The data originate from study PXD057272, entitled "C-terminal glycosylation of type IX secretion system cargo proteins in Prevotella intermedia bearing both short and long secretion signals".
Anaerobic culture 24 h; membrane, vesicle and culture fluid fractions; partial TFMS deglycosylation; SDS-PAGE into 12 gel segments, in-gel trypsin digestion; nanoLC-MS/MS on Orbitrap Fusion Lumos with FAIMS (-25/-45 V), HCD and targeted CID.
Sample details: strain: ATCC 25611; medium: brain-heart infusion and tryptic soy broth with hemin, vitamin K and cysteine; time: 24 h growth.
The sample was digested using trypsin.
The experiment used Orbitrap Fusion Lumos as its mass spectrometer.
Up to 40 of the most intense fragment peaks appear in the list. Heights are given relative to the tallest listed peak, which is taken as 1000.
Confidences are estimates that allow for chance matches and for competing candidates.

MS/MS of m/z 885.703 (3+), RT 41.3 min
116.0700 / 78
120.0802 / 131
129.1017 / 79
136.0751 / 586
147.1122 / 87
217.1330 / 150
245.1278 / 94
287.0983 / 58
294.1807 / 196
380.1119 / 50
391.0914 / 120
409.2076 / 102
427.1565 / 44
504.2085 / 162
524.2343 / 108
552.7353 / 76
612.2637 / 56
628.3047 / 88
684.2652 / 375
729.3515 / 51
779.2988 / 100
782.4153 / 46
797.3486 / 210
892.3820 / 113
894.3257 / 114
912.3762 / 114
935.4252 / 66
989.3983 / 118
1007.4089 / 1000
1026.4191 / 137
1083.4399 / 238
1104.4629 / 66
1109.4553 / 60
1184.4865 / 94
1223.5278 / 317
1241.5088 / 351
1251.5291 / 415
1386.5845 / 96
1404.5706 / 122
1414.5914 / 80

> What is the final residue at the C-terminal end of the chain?
Lysine [K].

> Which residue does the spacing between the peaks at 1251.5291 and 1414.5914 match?
For a gap of 163.0623, the match is tyrosine (Y), with residue mass 163.0633.

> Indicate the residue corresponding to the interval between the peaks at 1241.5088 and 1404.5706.
The match is tyrosine (Y): gap 163.0618, residue mass 163.0633.

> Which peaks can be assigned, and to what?
147.1122 y1 +K | 294.1807 y2 +F | 409.2076 y3 +D | 524.2343 y4 +D | 684.2652 y5 +C[Carbamidomethyl] | 797.3486 y6 +I | 912.3762 y7 +D | 1026.4191 y8 +N | 1083.4399 y9 +G | 1184.4865 y10 +T | 1241.5088 y11 +G | 1404.5706 y12 +Y | 628.3047 b5 | 729.3515 b6 +T | 892.3820 b7 +M[Dioxidation] | 1007.4089 b8 +D | 504.2085 b8++ | 1104.4629 b9 +P | 552.7353 b9++ | 1251.5291 b10 +F | 1414.5914 b11 +Y | 129.1017 y1-H2O | 989.3983 b8-H2O | 1223.5278 a10 | 217.1330 internal PF-CO | 245.1278 internal PF | 287.0983 internal GND | 380.1119 internal TM[Dioxidation]D | 391.0914 internal C[Carbamidomethyl]DD | 120.0802 imm. F | 136.0751 imm. Y

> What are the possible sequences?
IDRNETM[Dioxidation]DPFYGTGNDIC[Carbamidomethyl]DDFK - 90%

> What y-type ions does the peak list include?
y1, y2, y3, y4, y5, y6, y7, y8, y9, y10, y11 and y12.

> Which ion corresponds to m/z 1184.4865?
That peak, m/z 1184.4865, is y10: the last 10 residues (TGNDICDDFK), charge 1+.

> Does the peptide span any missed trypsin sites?
1: after R3.